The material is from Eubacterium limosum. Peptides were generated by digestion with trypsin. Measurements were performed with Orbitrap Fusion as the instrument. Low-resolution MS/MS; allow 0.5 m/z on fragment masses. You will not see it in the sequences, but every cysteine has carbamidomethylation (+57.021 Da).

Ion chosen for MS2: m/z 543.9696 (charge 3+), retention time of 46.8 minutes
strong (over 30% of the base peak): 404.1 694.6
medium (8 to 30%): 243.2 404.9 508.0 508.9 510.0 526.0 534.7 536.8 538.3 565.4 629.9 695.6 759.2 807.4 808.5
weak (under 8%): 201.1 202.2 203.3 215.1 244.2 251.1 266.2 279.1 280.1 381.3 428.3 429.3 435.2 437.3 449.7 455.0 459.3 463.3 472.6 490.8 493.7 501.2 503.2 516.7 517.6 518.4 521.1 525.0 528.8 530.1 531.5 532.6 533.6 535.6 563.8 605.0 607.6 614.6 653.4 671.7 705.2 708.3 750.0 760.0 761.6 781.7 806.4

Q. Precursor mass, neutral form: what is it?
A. Mass (neutral) 1628.887 Da, computed as (m/z − 1.00728) × 3.

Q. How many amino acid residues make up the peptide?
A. It contains 13 residues.

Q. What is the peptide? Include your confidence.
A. LEEELVRPIYNVR
Assignment confidence: 99%

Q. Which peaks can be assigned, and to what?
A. 243.2 b_2 | 501.2 b_4 | 508.9 y_8 2+ | 538.3 precursor-H2O 3+ | 565.4 y_9 2+ | 629.9 y_10 2+ | 694.6 y_11 2+ | 759.2 y_12 2+ | 761.6 y_6

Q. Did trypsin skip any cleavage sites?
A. Count: 0.